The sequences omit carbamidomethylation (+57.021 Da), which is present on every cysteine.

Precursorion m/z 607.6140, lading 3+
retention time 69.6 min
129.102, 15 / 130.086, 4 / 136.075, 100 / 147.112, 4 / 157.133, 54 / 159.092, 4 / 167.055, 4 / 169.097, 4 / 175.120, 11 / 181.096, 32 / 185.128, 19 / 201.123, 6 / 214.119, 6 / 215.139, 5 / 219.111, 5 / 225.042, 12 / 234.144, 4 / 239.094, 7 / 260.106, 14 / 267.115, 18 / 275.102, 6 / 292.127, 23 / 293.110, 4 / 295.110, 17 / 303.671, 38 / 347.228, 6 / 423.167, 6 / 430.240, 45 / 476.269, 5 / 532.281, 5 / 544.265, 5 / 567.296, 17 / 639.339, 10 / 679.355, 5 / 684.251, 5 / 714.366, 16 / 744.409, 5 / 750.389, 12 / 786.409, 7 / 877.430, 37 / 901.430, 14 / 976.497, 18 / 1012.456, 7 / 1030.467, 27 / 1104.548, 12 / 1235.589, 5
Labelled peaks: imm. Y at 136.075; int PA at 169.097; y1 at 175.120; int QM at 260.106; int MY-28 at 267.115; b2-17 at 275.102; b2 at 292.127; int MY at 295.110; b3 at 423.167; y4 at 430.240; y9-17^2 at 544.265; y5 at 567.296; y6 at 714.366; y7 at 877.430; y8 at 976.497; y9 at 1104.548; y10 at 1235.589
Proposed sequence: YQMYMQVYFHPASR
Reliability: near certain
Chemical formula: C84H117N21O21S2
Theoretical neutral mass: 1819.8174 Da
Mass error: +1.5 ppm
Backbone bonds with an ion: 10 of 13
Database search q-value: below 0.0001
Organism: Streptococcus mutans

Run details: Derived from Streptococcus mutans serotype C. The sample: material: cytoplasmic membrane; medium: Terleckyj defined medium; genotype: wild type. Enzyme used for proteolysis: trypsin. MS/MS acquired on Q Exactive HF.